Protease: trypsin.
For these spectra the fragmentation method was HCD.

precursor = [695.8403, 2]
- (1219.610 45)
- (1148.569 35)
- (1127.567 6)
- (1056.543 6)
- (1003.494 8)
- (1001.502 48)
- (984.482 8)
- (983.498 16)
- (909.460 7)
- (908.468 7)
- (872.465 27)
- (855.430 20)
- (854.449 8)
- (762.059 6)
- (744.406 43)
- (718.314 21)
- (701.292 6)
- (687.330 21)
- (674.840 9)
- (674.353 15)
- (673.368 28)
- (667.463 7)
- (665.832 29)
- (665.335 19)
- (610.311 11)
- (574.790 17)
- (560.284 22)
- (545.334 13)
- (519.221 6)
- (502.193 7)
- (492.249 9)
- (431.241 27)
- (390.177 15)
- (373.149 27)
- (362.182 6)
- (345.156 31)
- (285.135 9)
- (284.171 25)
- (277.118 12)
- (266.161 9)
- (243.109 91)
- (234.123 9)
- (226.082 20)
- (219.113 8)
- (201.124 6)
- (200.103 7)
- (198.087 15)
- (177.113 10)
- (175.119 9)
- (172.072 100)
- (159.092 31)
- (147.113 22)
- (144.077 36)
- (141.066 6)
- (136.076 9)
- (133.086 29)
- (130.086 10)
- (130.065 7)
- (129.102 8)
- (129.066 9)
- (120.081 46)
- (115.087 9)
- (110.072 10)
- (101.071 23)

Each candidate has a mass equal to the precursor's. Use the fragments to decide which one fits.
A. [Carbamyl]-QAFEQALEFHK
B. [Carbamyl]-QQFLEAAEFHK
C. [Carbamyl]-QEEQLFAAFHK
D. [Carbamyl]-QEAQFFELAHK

Choose A, [Carbamyl]-QAFEQALEFHK. Matched b and y ions per candidate: 17 for A, 7 for B, 6 for C and 6 for D.

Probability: 0.99
Labelled peaks:
147.113 y1+
284.171 y2+
431.241 y3+
560.284 y4+
673.368 y5+
744.406 y6+
872.465 y7+
1001.502 y8+
1148.569 y9+
574.790 y9++
1219.610 y10+
610.311 y10++
172.072 b1+
243.109 b2+
390.177 b3+
519.221 b4+
718.314 b6+
129.102 y1-H2O+
130.086 y1-NH3+
266.161 y2-H2O+
854.449 y7-H2O+
855.430 y7-NH3+
983.498 y8-H2O+
984.482 y8-NH3+
492.249 y8-H2O++
226.082 b2-NH3+
373.149 b3-NH3+
502.193 b4-NH3+
701.292 b6-NH3+
144.077 a1+
362.182 a3+
687.330 prec-NH3++
200.103 int(QA)
219.113 int(AF)
277.118 int(FE)
285.135 int(FH)
101.071 imm. Q
110.072 imm. H
120.081 imm. F